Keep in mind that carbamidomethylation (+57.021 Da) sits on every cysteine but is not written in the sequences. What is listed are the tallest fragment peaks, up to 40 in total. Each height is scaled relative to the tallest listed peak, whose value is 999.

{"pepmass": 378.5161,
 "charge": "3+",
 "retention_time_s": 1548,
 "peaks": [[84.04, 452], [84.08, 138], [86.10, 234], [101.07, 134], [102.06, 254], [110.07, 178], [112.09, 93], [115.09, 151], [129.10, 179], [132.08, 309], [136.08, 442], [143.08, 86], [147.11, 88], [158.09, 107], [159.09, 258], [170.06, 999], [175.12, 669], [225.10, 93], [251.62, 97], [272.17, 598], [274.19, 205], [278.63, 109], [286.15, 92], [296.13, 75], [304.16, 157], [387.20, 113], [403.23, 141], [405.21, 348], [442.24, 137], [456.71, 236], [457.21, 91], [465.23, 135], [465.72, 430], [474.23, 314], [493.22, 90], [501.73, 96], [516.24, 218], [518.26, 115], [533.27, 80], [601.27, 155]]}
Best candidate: WREEQTER
How sure: very high
Precursor error: +0.3 ppm | Backbone bonds with an ion: 5 of 7 | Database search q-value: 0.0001 | Protein match: Clathrin light chain A (Clta, O08585) | Observed mass: 1132.526 Da
Matched peaks:
175.12: y1
304.16: y2
405.21: y3
533.27: y4
474.23: y7++
601.27: b4
158.09: y1-NH3
286.15: y2-H2O
387.20: y3-H2O
516.24: y4-NH3
465.23: y7-H2O++
465.72: y7-NH3++
84.04: immonium E-H2O
101.07: immonium Q
102.06: immonium E
112.09: immonium R-NH3
159.09: immonium W

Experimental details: The sample material stems from Mus musculus. Sample details: genotype: wild type. Digestion protease: trypsin. Data were collected with HCD fragmentation on Q Exactive Plus.